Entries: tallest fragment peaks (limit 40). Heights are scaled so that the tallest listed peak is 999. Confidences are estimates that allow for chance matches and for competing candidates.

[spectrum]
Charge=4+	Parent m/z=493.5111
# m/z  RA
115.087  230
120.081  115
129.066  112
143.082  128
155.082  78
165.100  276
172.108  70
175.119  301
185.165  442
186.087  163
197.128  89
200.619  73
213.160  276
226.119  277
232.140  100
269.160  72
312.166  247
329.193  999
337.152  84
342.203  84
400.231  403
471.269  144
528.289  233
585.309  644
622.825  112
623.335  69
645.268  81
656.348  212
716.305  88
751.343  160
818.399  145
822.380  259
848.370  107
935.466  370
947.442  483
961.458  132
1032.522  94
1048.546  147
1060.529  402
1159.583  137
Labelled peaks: no ion series assigned
Top hit: unidentified

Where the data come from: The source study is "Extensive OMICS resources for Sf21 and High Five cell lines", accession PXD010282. The study's record names Spodoptera frugiperda and Trichoplusia ni. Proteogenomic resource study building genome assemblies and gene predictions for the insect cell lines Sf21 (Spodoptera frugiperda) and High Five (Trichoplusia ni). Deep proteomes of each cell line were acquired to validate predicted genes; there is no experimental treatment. The sample: strain: Sf21; material: cells; extract: tryptic peptides, high pH reversed-phase prefractionated; method: MaxQuant Andromeda peak list, HCD FTMS. Proteolytic enzyme: trypsin. Note that fragments of known charge are reported as if singly charged.